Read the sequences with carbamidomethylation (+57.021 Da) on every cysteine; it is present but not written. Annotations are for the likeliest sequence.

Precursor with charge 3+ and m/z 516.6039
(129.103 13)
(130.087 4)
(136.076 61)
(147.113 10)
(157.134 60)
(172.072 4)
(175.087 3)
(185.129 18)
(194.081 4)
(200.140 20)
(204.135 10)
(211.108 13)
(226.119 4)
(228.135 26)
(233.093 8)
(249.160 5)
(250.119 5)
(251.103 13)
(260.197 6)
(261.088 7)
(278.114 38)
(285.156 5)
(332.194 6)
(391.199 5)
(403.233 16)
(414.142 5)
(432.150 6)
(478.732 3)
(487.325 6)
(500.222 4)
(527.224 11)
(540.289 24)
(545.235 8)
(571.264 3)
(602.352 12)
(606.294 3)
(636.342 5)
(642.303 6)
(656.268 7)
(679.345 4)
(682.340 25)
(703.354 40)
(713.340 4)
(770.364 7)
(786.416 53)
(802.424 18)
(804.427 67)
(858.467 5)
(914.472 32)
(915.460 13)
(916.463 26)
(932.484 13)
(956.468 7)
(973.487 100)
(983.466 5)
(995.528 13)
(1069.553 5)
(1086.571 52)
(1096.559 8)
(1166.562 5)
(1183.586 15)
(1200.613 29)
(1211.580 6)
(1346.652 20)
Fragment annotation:
973.487  y(9)
136.076  imm(Y)
157.134  a(2)
1086.571  y(10)
703.354  y(6)
278.114  YN internal
1200.613  y(11)
228.135  NL internal
916.463  y(8)
682.340  y(12)(2+)
540.289  y(5)
200.140  NL-CO internal
1346.652  y(12)-NH3
185.129  b(2)
802.424  y(7)
403.233  y(4)
1183.586  y(11)-NH3
129.103  y(1)-H2O
204.135  y(2)
147.113  y(1)
956.468  y(9)-NH3
332.194  y(3)
391.199  LYN internal
1069.553  y(10)-NH3
285.156  NLG internal
250.119  YN-CO internal
500.222  YHAQ internal
130.087  y(1)-NH3
172.072  GN internal
478.732  y(9)-NH3(2+)
Best hit: ALYNLGNVYHAQGK - almost certain, 99%
PTMs: none
Chemical formula: C70H106N20O20
Monoisotopic mass: 1546.7892 Da
Share of listed intensity explained: 64%
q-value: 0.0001

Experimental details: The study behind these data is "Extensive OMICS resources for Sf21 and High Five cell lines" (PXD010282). Organisms in this study: Spodoptera frugiperda and Trichoplusia ni. The sample: strain: High Five; material: cells; extract: tryptic peptides, high pH reversed-phase prefractionated; method: MaxQuant Andromeda peak list, HCD FTMS. Cleaved with trypsin. Processing: isotope clusters collapsed and converted to charge 1; other peaks left as measured.